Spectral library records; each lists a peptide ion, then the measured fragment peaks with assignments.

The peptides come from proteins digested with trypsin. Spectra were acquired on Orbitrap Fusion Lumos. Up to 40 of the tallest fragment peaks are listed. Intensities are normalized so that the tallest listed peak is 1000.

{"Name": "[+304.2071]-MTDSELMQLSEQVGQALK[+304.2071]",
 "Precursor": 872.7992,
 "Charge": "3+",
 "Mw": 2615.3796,
 "mzs": [116.802, 122.245, 142.887, 226.808, 226.821, 283.669, 401.989, 425.570, 451.319, 477.084, 491.247, 543.429, 556.767, 564.403, 586.976, 635.442, 745.462, 750.626, 763.496, 820.520, 822.695, 868.405, 913.797, 919.585, 981.484, 1112.524, 1176.697, 1240.592],
 "intensities": [38, 34, 36, 59, 1000, 33, 40, 39, 102, 55, 98, 40, 40, 149, 36, 81, 43, 38, 61, 145, 40, 168, 41, 47, 173, 94, 47, 60],
 "label": ["", "", "", "", "", "", "", "", "y1", "", "", "", "", "y2", "", "y3", "", "", "y4", "y5", "", "b5", "", "y6", "b6", "b7", "y8", "b8"]}
Assignment confidence: 99%

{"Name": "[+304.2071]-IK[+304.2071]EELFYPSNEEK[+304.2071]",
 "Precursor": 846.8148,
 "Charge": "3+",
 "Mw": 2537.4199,
 "mzs": [226.818, 226.833, 230.170, 243.386, 305.214, 418.298, 451.320, 493.295, 504.268, 554.849, 580.362, 585.805, 597.389, 611.385, 670.925, 673.422, 684.923, 685.423, 709.404, 745.342, 752.456, 752.958, 766.453, 788.944, 808.455, 837.450, 910.478, 1007.533, 1077.550, 1129.127, 1156.077, 1170.601, 1189.645, 1192.157, 1192.648, 1221.780, 1349.787, 1377.784, 2212.211, 2341.581],
 "intensities": [1000, 107, 107, 36, 60, 59, 153, 41, 56, 194, 89, 49, 54, 202, 95, 57, 239, 286, 72, 46, 70, 84, 211, 55, 38, 45, 59, 328, 42, 38, 52, 62, 76, 90, 203, 59, 55, 48, 43, 43],
 "label": ["", "", "", "", "intact tag", "b1", "y1", "", "y6++", "b4++", "y2", "y7++", "", "b5++", "", "", "b6++", "b6++ 13C", "y3", "", "", "", "b7++", "", "", "", "y5", "y6", "", "", "", "y7", "", "", "", "b5", "", "", "", ""]}
Assignment confidence: 99%

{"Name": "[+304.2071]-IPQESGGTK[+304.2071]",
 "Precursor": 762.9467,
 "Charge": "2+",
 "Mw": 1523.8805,
 "mzs": [226.119, 226.822, 230.170, 304.230, 305.214, 355.161, 390.303, 417.295, 418.298, 451.320, 545.789, 552.367, 554.301, 609.389, 643.409, 666.409, 753.441, 772.451, 803.389, 859.484, 864.476, 878.430, 882.484, 946.460, 948.459, 950.469, 952.476, 1010.545, 1072.557, 1074.572, 1089.588, 1106.594, 1107.595, 1220.678, 1295.722, 1351.759, 1363.756, 1365.751, 1367.762, 1369.767],
 "intensities": [32, 96, 59, 32, 184, 30, 401, 35, 964, 90, 17, 44, 89, 62, 29, 104, 163, 42, 29, 23, 27, 33, 115, 23, 35, 60, 92, 25, 23, 18, 60, 15, 1000, 23, 23, 17, 80, 66, 135, 235],
 "label": ["int. PQ", "", "", "", "intact tag", "int. PQE", "a1", "", "b1", "y1", "y8-NH3++", "y2", "y8++", "y3", "b3", "y4", "y5", "b4", "", "b5", "y6-H2O", "", "y6", "", "", "", "", "y7", "", "b8", "y8-H2O", "", "y8", "", "", "", "", "", "", ""]}
Assignment confidence: 99%

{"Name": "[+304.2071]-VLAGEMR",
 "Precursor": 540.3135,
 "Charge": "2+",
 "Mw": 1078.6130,
 "mzs": [175.119, 226.817, 230.170, 269.124, 289.132, 305.214, 306.159, 376.252, 376.288, 404.283, 436.255, 517.367, 528.277, 531.308, 535.322, 546.233, 563.259, 588.405, 606.361, 644.372, 645.426, 663.382, 676.345, 746.474, 774.467, 775.412, 776.467, 832.431, 847.450, 848.453, 850.456, 864.470, 905.506, 907.475, 918.482, 920.483, 922.493, 924.501, 952.496, 953.498],
 "intensities": [215, 70, 30, 19, 37, 44, 172, 22, 36, 95, 42, 71, 19, 23, 49, 20, 23, 33, 32, 23, 39, 126, 56, 25, 115, 24, 45, 19, 19, 28, 75, 20, 54, 125, 426, 503, 308, 1000, 47, 71],
 "label": ["y1", "", "", "", "y2-NH3", "intact tag", "y2", "", "a1", "b1", "", "b2", "", "precursor-H2O++", "", "y5-NH3", "y5", "b3", "", "", "b4", "", "y6", "a5", "b5", "", "", "", "", "", "", "", "b6", "", "", "", "", "", "", ""]}
Assignment confidence: 99%

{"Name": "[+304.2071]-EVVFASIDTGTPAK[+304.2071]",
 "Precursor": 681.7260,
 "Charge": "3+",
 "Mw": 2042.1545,
 "mzs": [120.080, 201.123, 226.815, 226.831, 230.170, 288.134, 305.214, 310.208, 316.150, 316.699, 351.727, 360.731, 380.236, 388.288, 390.234, 425.752, 434.256, 451.319, 460.263, 469.270, 522.356, 532.342, 533.324, 564.405, 619.409, 632.393, 720.455, 734.364, 759.465, 777.475, 779.461, 816.420, 850.497, 878.527, 881.430, 919.518, 937.529, 975.544, 1032.602, 1165.649],
 "intensities": [274, 46, 159, 98, 50, 127, 79, 365, 67, 39, 56, 44, 95, 70, 186, 152, 173, 507, 53, 46, 442, 39, 362, 41, 1000, 930, 86, 54, 94, 88, 410, 40, 360, 42, 48, 368, 287, 62, 65, 69],
 "label": ["Imm-F", "int. SI", "", "", "", "", "intact tag", "y3++", "int. SID", "", "y4-H2O++", "y4++", "y5-H2O++", "", "", "", "b1", "y1", "", "", "y2", "", "b2", "", "y3", "b3", "y4", "", "y5-H2O", "y5", "b4", "", "b5", "y6", "", "b6-H2O", "b6", "y7-H2O", "b7-H2O", "b8"]}
Assignment confidence: 99%

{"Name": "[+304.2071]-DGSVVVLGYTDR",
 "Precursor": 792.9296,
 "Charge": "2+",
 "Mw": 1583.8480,
 "mzs": [175.118, 226.822, 230.170, 288.202, 305.213, 359.117, 374.167, 381.717, 417.245, 420.241, 451.319, 506.186, 564.292, 579.377, 611.277, 635.364, 663.362, 724.359, 734.430, 762.429, 770.916, 776.354, 783.921, 823.427, 861.499, 922.500, 974.582, 1021.569, 1031.604, 1108.596, 1165.617, 1255.614, 1280.644, 1355.684, 1410.720, 1412.712, 1423.714, 1425.714, 1427.720, 1429.732],
 "intensities": [348, 374, 119, 138, 64, 40, 38, 41, 152, 148, 59, 35, 100, 45, 110, 47, 171, 48, 41, 287, 55, 107, 130, 46, 223, 71, 90, 36, 79, 44, 638, 54, 58, 68, 103, 97, 403, 406, 559, 1000],
 "label": ["y1", "", "", "", "intact tag", "", "y3-NH3", "", "", "b1", "", "", "b3", "", "y5", "a4", "b4", "y6", "a5", "b5", "", "", "precursor-H2O++", "y7", "b6", "y8", "b7", "y9", "b8", "y10", "y11", "", "", "", "", "", "", "", "", ""]}
Assignment confidence: 99%